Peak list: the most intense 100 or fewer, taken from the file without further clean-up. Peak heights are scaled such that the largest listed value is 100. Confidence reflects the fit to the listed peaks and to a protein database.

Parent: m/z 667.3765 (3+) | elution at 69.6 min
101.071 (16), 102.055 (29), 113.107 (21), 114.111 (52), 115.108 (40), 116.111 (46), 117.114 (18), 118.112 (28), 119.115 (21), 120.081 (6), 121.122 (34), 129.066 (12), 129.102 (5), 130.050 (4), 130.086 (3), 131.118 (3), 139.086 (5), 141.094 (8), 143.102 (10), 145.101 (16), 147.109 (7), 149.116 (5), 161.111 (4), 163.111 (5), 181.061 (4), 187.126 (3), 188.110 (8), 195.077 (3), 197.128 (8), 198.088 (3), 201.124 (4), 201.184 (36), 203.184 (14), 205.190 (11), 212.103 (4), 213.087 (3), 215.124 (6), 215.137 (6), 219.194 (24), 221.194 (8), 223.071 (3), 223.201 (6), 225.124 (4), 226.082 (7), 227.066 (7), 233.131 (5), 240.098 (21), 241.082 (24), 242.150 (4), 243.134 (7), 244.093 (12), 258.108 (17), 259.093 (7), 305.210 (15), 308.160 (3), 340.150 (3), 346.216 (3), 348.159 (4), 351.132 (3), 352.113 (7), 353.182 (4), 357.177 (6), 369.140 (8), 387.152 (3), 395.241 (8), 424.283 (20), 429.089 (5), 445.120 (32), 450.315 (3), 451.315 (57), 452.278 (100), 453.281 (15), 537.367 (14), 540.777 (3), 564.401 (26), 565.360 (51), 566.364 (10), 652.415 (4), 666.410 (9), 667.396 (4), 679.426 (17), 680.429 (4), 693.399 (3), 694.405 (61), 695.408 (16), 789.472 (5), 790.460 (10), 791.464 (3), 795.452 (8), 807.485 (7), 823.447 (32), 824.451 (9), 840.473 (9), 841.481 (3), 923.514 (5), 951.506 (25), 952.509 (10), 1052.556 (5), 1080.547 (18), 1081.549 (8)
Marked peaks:
451.315: y1 +K(itraq8)
564.401: y2 +L
679.426: y3 +D
807.485: y4 +Q
452.278: b1 +(itraq8)-F
565.360: b2 +L
694.405: b3 +E
823.447: b4 +E
951.506: b5 +Q
1080.547: b6 +E
789.472: y4-H2O
790.460: y4-NH3
395.241: y4-H2O²⁺
424.283: a1
537.367: a2
795.452: a4
923.514: a5
1052.556: a6
215.137: int. LE-CO
225.124: int. LE-H2O
240.098: int. EQ-H2O
241.082: int. EE-H2O
242.150: int. IQ
243.134: int. LE
244.093: int. QD
258.108: int. EQ
259.093: int. EE
357.177: int. IQD
369.140: int. EEQ-H2O
387.152: int. EEQ
101.071: immonium Q
102.055: immonium E
305.210: tag ion
113.107: reporter
114.111: reporter
115.108: reporter
116.111: reporter
117.114: reporter
118.112: reporter
119.115: reporter
121.122: reporter
453.281: b1 iso1
566.364: b2 iso1
680.429: y3 iso1
695.408: b3 iso1
791.464: y4-NH3 iso1
824.451: b4 iso1
952.509: b5 iso1
1081.549: b6 iso1
Plausible peptides:
1. (itraq8)-FLEEQEIQDLK(itraq8) (0.99)
Modifications: an iTRAQ 8-plex tag on the N-terminus and an iTRAQ 8-plex tag on K11
Molecular formula: C76[13C]14H146N20[15N]2O28
Theoretical neutral mass: 1999.1087 Da
Intensity explained: 73%
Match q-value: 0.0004
Protein match: 6-phosphofructo-2-kinase/fructose-2,6-bisphosphatase 2 (Pfkfb2, Q9JJH5)
Neutral mass: 1999.108 Da
Order taken from the database: none

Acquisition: The material is from Rattus rattus. Sample details: material: INS-1E insulinoma cells; strain: INS-1E. Enzyme used for proteolysis: trypsin. Measured on LTQ Orbitrap Velos (HCD).